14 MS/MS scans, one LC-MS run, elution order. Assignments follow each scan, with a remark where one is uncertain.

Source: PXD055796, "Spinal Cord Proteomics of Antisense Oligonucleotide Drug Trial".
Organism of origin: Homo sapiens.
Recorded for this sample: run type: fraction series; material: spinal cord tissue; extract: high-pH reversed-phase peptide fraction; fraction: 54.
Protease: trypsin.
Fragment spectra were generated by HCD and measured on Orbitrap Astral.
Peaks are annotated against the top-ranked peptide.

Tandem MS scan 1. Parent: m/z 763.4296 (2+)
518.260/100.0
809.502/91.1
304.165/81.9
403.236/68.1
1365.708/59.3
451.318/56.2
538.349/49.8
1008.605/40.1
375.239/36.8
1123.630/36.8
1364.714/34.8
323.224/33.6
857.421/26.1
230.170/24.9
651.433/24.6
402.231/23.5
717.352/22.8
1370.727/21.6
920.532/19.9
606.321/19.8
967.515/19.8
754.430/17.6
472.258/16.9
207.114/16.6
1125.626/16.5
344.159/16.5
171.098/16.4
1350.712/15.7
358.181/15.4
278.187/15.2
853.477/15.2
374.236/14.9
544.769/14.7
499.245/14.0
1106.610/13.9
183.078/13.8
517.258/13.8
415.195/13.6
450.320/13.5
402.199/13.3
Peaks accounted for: none
Top hit: unassigned

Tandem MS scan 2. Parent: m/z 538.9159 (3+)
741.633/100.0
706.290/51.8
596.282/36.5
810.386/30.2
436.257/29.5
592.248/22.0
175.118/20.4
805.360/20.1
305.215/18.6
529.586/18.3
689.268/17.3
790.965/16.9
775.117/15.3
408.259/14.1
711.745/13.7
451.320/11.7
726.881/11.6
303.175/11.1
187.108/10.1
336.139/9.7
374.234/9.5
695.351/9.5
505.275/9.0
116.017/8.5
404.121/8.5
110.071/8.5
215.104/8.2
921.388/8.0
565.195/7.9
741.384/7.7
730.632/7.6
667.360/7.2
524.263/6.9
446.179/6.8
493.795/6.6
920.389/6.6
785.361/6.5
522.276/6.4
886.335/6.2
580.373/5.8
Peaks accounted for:
  175.118 y1+
  303.175 y2+
  592.248 y4+
  706.290 y5+
  805.360 y6+
  920.389 y7+
  436.257 b1+
  596.282 b2+
  695.351 b3+
  810.386 b4+
  446.179 y3-NH3+
  689.268 y5-NH3+
  408.259 a1+
  667.360 a3+
  187.108 int VD-CO
  215.104 int VD
  404.121 int NEC[Carbamidomethyl]
  305.215 intact tag
Top hit: [TMTpro]-MC[Carbamidomethyl]VDVNEC[Carbamidomethyl]QR, 99%

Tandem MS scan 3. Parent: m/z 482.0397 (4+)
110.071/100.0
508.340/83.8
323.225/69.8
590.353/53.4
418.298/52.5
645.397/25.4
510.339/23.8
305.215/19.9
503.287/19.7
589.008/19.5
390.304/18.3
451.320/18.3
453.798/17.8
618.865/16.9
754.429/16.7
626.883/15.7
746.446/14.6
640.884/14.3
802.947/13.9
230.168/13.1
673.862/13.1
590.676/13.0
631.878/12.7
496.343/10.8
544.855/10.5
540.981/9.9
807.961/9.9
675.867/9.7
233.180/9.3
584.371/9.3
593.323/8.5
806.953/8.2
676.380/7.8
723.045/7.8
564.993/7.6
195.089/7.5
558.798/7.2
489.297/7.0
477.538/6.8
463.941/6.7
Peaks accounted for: none
Top hit: not identified

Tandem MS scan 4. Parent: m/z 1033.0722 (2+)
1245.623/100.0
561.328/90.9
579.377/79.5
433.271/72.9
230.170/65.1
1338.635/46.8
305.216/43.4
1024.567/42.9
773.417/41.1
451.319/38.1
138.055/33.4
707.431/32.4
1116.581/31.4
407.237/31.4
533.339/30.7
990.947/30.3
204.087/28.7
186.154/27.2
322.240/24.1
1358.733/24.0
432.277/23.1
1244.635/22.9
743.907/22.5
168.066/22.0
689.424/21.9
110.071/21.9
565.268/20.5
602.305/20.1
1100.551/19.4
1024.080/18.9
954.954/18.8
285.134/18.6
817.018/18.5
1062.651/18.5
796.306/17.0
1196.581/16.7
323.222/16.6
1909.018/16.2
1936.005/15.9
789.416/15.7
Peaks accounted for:
  451.319 y1+
  579.377 y2+
  707.431 y3+
  1062.651 y6+
  433.271 b1+
  561.328 b2+
  773.417 b4+
  1116.581 b7+
  1245.623 b8+
  689.424 y3-H2O+
  743.907 y10-H2O++
  533.339 a2+
  1024.080 parent-H2O++
  1024.567 parent-NH3++
Top hit: [TMTpro]-QQPDTELEIQQK[TMTpro], 99%

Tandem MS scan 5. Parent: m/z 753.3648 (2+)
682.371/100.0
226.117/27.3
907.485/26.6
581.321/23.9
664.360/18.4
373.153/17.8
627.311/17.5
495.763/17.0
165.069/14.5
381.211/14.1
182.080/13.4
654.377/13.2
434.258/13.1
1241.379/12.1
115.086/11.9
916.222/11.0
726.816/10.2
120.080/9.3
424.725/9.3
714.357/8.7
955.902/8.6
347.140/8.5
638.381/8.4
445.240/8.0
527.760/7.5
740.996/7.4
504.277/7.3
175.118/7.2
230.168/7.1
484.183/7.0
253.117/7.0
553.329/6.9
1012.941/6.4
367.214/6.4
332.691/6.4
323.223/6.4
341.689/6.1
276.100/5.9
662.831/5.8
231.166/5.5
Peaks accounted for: none
Top hit: not identified

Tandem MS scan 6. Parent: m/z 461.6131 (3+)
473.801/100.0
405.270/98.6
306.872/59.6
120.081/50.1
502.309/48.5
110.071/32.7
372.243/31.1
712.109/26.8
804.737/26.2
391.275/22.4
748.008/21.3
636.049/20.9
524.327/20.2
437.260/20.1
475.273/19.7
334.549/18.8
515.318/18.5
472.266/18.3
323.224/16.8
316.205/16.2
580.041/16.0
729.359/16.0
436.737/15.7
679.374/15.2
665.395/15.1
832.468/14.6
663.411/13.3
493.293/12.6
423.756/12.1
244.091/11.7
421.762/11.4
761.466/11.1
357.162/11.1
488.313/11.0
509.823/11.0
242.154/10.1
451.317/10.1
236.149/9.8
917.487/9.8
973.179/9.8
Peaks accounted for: none
Top hit: no peptide assigned

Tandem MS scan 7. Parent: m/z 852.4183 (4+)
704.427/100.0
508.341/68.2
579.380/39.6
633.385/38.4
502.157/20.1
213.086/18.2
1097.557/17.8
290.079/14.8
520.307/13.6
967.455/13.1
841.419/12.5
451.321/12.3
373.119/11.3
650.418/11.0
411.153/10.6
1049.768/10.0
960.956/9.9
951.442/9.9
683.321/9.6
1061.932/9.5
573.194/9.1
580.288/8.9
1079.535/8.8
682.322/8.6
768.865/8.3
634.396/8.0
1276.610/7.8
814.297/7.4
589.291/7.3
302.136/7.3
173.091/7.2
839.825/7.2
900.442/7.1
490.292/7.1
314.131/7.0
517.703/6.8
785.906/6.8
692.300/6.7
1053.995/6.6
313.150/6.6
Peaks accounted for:
  451.321 y1+
  508.341 y2+
  579.380 y3+
  650.418 y4+
  1097.557 y8+
  785.906 y13++
  520.307 b3+
  633.385 b4+
  704.427 b5+
  1276.610 b10+
  1079.535 y8-H2O+
  173.091 int AT
  213.086 int PD
  290.079 int C[Carbamidomethyl]E
  302.136 int TAE
  373.119 int PDC[Carbamidomethyl]
  502.157 int PDC[Carbamidomethyl]E
  573.194 int PDC[Carbamidomethyl]EA
Top hit: [TMTpro]-SAGLAPDC[Carbamidomethyl]EASATAETTVSSVGTC[Carbamidomethyl]EAAGK[TMTpro], 90%

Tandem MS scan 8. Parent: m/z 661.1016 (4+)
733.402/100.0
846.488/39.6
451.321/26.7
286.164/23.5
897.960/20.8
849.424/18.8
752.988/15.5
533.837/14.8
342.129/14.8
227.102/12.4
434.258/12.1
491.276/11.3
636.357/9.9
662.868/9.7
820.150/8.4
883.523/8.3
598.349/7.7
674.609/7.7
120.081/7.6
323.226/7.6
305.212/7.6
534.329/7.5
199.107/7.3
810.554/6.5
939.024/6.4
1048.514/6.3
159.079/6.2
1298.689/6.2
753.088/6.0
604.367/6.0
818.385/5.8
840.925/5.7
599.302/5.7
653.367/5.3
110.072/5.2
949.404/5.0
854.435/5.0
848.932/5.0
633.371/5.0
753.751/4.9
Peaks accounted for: none
Top hit: none found

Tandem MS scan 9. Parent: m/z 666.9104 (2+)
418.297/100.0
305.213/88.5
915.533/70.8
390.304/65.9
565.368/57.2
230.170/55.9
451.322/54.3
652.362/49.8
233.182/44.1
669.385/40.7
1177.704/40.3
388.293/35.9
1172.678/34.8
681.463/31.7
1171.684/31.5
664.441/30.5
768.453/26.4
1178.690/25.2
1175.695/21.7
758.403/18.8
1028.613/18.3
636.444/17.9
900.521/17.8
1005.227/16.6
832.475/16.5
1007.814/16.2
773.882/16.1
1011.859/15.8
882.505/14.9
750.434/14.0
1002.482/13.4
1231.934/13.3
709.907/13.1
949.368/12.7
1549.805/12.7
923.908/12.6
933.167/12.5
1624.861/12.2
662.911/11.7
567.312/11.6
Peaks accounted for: none
Top hit: no reliable match

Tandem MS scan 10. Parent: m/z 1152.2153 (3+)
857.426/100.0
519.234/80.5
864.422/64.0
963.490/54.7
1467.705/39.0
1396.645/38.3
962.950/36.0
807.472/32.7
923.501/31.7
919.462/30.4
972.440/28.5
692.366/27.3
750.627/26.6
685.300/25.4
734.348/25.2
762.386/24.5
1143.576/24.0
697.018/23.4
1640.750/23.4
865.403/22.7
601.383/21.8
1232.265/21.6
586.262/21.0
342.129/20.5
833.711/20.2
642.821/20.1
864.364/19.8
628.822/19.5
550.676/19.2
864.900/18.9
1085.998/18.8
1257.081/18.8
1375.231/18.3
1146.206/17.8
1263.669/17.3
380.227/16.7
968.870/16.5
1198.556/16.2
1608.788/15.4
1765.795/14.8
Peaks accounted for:
  519.234 y4+
  857.426 y7+
  972.440 y8+
  1198.556 y10+
  1396.645 y12+
  1467.705 y13+
  734.348 y13++
  692.366 b4+
  864.422 b6+
  963.490 b7+
  1146.206 parent-H2O+++
  342.129 int PED
Top hit: [TMTpro]-GC[Carbamidomethyl]GLGDVPVSQPC[Carbamidomethyl]GEGIAPTPEDPLQPSC[Carbamidomethyl]R, 90%

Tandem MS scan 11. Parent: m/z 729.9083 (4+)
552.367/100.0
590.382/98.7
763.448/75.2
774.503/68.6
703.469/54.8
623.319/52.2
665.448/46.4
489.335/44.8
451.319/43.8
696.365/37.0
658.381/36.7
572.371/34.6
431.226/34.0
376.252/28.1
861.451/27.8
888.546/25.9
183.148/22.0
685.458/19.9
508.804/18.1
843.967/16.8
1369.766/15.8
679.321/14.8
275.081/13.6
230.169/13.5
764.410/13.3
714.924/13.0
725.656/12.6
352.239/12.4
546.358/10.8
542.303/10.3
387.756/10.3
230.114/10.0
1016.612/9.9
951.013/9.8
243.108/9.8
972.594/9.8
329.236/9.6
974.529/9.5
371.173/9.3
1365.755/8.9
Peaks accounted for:
  451.319 y1+
  658.381 y8++
  714.924 y9++
  763.448 y10++
  951.013 y13++
  376.252 b1+
  489.335 b2+
  590.382 b3+
  703.469 b4+
  774.503 b5+
  888.546 b6+
  1016.612 b7+
  572.371 b3-H2O+
  685.458 b4-H2O+
  725.656 parent-NH3++++
  230.114 int QT
  243.108 int NQ
  275.081 int NC[Carbamidomethyl]
  371.173 int C[Carbamidomethyl]PL
Top hit: [TMTpro]-AITIANQTNC[Carbamidomethyl]PLYITK[Acetyl]VMSK[TMTpro], 99%

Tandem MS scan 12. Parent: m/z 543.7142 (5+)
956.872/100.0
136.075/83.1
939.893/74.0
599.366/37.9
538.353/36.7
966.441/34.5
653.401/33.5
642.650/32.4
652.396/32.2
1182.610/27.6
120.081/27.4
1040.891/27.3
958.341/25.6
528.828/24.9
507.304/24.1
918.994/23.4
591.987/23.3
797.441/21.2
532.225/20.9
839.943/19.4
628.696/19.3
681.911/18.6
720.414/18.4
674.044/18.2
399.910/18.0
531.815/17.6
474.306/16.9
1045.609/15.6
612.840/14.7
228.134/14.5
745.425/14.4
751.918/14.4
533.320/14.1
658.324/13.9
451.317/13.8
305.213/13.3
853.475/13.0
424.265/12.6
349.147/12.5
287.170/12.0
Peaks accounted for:
  451.317 y1+
  538.353 y2+
  652.396 y3+
  507.304 b6++
  599.366 b8++
  918.994 b13++
  531.815 y7-NH3++
  853.475 b12-NH3++
  349.147 int FSN
  120.081 immonium F
  136.075 immonium Y
  305.213 intact tag
Top hit: [TMTpro]-RPVVEQALYQFSNLLNSK[TMTpro], 90%

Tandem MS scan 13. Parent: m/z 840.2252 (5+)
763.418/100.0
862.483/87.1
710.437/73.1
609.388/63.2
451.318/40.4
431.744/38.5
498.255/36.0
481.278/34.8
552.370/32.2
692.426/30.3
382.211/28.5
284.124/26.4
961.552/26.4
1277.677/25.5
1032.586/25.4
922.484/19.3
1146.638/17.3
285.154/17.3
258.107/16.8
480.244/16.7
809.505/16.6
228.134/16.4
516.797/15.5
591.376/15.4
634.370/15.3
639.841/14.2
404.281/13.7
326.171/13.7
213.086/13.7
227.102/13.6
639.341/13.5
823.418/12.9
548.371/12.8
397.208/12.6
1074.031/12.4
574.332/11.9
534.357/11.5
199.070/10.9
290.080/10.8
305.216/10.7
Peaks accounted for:
  451.318 y1+
  552.370 y2+
  609.388 y3+
  710.437 y4+
  809.505 y5+
  404.281 b1+
  634.370 b3+
  763.418 b4+
  862.483 b5+
  961.552 b6+
  1032.586 b7+
  1146.638 b8+
  1277.677 b9+
  534.357 y2-H2O+
  591.376 y3-H2O+
  692.426 y4-H2O+
  574.332 y8-H2O++
  639.341 y9-NH3++
  213.086 int PD
  227.102 int PE
  228.134 int VQ
  258.107 int QE
  284.124 int PEG
  285.154 int VAN
  290.080 int C[Carbamidomethyl]E
  326.171 int PDL
  397.208 int PEGL
  498.255 int PEGLT
  305.216 intact tag
  639.841 y9-NH3++ isotope
Top hit: [TMTpro]-VTEEVVANMPEGLTPDLVQEAC[Carbamidomethyl]ESELNEVTGTK[TMTpro], 90%

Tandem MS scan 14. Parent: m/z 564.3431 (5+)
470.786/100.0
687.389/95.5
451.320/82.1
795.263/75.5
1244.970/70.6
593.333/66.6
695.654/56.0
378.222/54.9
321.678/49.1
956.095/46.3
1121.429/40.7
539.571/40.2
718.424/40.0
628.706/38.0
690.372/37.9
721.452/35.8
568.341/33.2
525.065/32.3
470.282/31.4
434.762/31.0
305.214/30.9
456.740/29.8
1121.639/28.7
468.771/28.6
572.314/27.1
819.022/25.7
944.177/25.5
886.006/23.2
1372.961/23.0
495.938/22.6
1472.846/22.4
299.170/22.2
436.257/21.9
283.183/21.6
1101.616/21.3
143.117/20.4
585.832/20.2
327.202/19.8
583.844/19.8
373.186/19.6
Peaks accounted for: none
Top hit: unassigned